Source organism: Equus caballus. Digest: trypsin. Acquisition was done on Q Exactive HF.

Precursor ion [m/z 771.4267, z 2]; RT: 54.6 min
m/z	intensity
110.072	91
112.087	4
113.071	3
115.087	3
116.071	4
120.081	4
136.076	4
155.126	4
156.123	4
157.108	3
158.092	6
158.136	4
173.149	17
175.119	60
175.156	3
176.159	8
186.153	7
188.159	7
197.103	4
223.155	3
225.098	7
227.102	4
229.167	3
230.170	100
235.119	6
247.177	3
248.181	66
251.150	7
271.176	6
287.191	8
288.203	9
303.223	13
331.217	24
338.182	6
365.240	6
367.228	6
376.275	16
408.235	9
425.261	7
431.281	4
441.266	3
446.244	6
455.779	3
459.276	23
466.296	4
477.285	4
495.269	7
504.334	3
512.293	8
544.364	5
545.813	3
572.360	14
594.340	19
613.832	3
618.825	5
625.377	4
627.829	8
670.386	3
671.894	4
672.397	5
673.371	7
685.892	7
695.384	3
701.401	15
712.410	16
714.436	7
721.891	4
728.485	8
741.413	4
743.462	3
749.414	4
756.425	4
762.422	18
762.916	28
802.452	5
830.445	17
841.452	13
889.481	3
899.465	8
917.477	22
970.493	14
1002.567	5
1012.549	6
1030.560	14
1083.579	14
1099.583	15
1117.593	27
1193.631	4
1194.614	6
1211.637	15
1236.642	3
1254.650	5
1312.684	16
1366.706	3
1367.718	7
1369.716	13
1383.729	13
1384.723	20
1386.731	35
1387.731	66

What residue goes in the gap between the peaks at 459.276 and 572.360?
The gap amounts to 113.084; the matching residue is leucine or isoleucine (L/I) at residue mass 113.084.

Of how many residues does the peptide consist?
The peptide is 11 residues long.

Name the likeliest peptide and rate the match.
(tmt)-TQLEESISHLR (confidence 99%)

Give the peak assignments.
110.07 is immonium H, 112.09 is immonium R-NH3, 157.11 is y1-H2O, 158.09 is y1-NH3, 175.12 is y1, 197.10 is internal-SH-CO, 223.16 is internal-HL-CO, 225.10 is internal-SH, 230.17 is cleaved tag, 251.15 is internal-HL, 271.18 is y2-NH3, 288.20 is y2, 303.22 is a1, 331.22 is b1, 338.18 is internal-ISH, 408.24 is y3-NH3, 425.26 is y3, 431.28 is a2, 441.27 is b2-H2O, 459.28 is b2, 495.27 is y4-NH3, 512.29 is y4, 544.36 is a3, 572.36 is b3, 618.83 is b9-H2O^2, 625.38 is y5, 627.83 is b9^2, 695.38 is y6-NH3, 701.40 is b4, 712.41 is y6, 762.42 is parent-H2O^2, 762.92 is parent-NH3^2, 802.45 is a5, 830.45 is b5, 841.45 is y7, 889.48 is a6, 899.47 is b6-H2O, 917.48 is b6, 970.49 is y8, 1002.57 is a7, 1012.55 is b7-H2O, 1030.56 is b7, 1083.58 is y9, 1099.58 is b8-H2O, 1117.59 is b8, 1193.63 is y10-H2O, 1194.61 is y10-NH3, 1211.64 is y10, 1236.64 is b9-H2O, 1254.65 is b9

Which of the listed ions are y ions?
y1, y2, y3, y4, y5, y6, y7, y8, y9 and y10.

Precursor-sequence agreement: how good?
Computed m/z 771.4279, giving -1.5 ppm error.

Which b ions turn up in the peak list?
b1, b2, b3, b4, b5, b6, b7, b8 and b9.

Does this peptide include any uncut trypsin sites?
Zero missed sites.